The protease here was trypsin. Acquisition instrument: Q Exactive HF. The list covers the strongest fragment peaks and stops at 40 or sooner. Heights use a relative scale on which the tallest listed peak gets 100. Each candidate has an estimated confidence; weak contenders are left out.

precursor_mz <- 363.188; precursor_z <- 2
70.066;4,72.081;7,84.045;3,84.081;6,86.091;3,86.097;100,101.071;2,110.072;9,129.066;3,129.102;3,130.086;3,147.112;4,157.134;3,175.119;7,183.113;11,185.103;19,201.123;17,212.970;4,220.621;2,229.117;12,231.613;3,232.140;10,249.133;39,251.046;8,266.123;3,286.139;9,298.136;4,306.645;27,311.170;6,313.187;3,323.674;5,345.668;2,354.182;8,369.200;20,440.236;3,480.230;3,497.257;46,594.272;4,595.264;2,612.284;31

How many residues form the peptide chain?
7 residues in total.

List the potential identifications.
LDGAHGR
Chance of being right: 99%
Other contenders: nothing close

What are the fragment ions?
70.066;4 unknown,72.081;7 unknown,84.045;3 unknown,84.081;6 unknown,86.091;3 unknown,86.097;100 L/I immonium,101.071;2 int. GA-CO,110.072;9 H immonium,129.066;3 int. GA,129.102;3 unknown,130.086;3 unknown,147.112;4 unknown,157.134;3 unknown,175.119;7 y1,183.113;11 unknown,185.103;19 unknown,201.123;17 a2,212.970;4 unknown,220.621;2 y4 2+,229.117;12 b2,231.613;3 unknown,232.140;10 y2,249.133;39 y5 2+,251.046;8 unknown,266.123;3 int. GAH,286.139;9 b3,298.136;4 y6-NH3 2+,306.645;27 y6 2+,311.170;6 unknown,313.187;3 unknown,323.674;5 unknown,345.668;2 unknown,354.182;8 precursor-H2O 2+,369.200;20 y3,440.236;3 y4,480.230;3 y5-NH3,497.257;46 y5,594.272;4 y6-H2O,595.264;2 y6-NH3,612.284;31 y6